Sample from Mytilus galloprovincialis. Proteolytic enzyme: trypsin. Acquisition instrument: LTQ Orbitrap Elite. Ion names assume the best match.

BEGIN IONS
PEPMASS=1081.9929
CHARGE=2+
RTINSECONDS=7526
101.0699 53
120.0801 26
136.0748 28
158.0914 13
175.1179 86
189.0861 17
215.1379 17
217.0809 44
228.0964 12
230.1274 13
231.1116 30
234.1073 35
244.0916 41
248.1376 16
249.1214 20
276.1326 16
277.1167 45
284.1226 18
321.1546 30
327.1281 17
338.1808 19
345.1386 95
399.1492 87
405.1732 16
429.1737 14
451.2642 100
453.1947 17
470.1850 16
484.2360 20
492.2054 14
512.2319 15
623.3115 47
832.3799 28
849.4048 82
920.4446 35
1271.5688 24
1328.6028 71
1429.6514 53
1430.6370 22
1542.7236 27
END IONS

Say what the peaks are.
175.1179: y1 +R; 338.1808: y2 +Y; 451.2642: y3 +I; 623.3115: y5 +GD; 849.4048: y7 +PE; 920.4446: y8 +A; 1328.6028: y12; 1429.6514: y13 +T; 1542.7236: y14 +I; 217.0809: b2 +TD; 345.1386: b3 +Q; 492.2054: b4 +F; 158.0914: y1-NH3; 321.1546: y2-NH3; 832.3799: y7-NH3; 327.1281: b3-H2O; 189.0861: a2; 215.1379: int IT; 244.0916: int DQ; 248.1376: int QF-CO; 249.1214: int FE-CO; 276.1326: int QF; 277.1167: int FE; 284.1226: int PEG; 399.1492: int PEGD; 405.1732: int QFE; 512.2319: int PEGDI; 101.0699: imm Q; 120.0801: imm F; 136.0748: imm Y

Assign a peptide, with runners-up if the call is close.
TDQFEITGSTYAPEGDIYR - confident, 99%

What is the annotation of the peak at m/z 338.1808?
mz=338.1808; ion=y2; description=the last 2 residues (YR), charge 1+